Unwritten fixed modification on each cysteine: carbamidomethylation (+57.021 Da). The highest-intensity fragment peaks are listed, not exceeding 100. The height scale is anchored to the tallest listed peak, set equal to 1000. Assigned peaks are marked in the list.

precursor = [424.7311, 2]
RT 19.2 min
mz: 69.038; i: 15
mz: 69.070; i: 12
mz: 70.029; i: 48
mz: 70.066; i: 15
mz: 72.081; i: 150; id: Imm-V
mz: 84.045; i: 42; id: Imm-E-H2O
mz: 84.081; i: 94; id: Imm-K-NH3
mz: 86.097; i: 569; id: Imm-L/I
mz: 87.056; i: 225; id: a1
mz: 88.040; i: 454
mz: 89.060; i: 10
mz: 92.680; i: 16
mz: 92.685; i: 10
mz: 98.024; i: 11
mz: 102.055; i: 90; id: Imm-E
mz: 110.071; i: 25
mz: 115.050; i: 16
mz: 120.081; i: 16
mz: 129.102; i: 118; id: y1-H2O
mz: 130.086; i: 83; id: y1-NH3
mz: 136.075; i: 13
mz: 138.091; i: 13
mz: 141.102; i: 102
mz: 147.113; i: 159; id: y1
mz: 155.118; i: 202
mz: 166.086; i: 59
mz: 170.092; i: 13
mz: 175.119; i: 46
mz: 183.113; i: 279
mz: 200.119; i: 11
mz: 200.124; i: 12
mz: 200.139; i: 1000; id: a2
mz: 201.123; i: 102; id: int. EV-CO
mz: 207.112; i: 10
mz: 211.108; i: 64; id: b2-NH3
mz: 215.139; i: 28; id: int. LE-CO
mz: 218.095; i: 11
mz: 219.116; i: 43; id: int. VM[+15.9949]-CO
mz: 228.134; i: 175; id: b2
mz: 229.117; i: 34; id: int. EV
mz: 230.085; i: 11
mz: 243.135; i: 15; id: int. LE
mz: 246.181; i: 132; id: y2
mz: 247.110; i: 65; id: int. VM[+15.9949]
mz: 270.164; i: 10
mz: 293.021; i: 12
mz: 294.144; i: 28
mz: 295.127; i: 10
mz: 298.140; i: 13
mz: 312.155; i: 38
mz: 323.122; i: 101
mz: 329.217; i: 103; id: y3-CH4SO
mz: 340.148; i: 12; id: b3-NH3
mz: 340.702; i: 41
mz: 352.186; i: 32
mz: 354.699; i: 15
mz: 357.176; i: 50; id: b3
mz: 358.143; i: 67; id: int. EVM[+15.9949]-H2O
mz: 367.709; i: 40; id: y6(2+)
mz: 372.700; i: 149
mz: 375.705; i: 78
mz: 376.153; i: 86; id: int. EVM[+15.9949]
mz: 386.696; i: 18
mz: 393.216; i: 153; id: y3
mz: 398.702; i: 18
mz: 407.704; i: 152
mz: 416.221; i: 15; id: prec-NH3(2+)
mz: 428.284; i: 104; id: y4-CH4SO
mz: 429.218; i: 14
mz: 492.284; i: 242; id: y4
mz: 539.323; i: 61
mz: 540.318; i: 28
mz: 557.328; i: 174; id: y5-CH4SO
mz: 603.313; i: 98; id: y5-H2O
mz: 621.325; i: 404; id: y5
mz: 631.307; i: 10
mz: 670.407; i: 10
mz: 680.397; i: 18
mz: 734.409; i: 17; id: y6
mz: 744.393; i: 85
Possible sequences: {"NLEVM[+15.9949]VK": "99%"}
Modifications: oxidation on M5 | Formula: C36H65N9O12S | Theoretical neutral mass: 847.4473 Da | Precursor mass error: +0.4 ppm | Share of listed intensity explained: 67% | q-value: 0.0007 | Measured neutral mass: 847.448 Da | Residues the ladder does not order: none

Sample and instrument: Recorded for this sample: method: data-dependent acquisition. Protein cleavage by trypsin. Method used for fragmentation: HCD.